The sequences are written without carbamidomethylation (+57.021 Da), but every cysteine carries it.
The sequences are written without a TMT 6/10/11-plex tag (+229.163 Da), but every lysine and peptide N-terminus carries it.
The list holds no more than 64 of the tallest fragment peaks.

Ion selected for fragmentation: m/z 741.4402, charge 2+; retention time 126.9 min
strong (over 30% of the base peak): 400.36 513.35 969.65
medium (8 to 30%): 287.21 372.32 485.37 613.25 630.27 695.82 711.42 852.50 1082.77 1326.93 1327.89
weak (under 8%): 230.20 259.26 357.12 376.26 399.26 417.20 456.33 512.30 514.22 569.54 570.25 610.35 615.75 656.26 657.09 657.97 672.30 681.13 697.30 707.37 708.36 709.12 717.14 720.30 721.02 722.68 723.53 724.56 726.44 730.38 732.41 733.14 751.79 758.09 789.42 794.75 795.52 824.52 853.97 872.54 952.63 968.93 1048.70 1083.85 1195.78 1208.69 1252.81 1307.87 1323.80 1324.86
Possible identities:
1. GLLPEIPVCVR | high, 99%
PTMs: only the fixed ones | Molecular formula: C64[13C]4H117N16[15N]O17S | Calculated mass: 1480.8639 Da | Bonds covered: 8 of 10 | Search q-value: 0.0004
Marked peaks:
259.26  a1
287.21  b1
372.32  a2
400.36  b2
417.20  y3-NH3
485.37  a3 or y8 2+
513.35  b3
514.22  b3 isotope
610.35  b4
613.25  y5-NH3
630.27  y5
711.42  a5
726.44  y6-NH3
824.52  a6
852.50  b6
872.54  y7
969.65  y8
1048.70  b8
1082.77  y9
1083.85  y9 isotope
1195.78  y10
1208.69  b9
1307.87  b10

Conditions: The sample was obtained from Paratrimastix pyriformis. Conditions of this sample: material: cells; tmt channels: differential centrifugation subcellular fractions (LOPIT). Proteolytic enzyme: trypsin. Instrument used: Orbitrap Fusion. Fragmentation used: CID. Fragment m/z values are accurate only to about 0.5.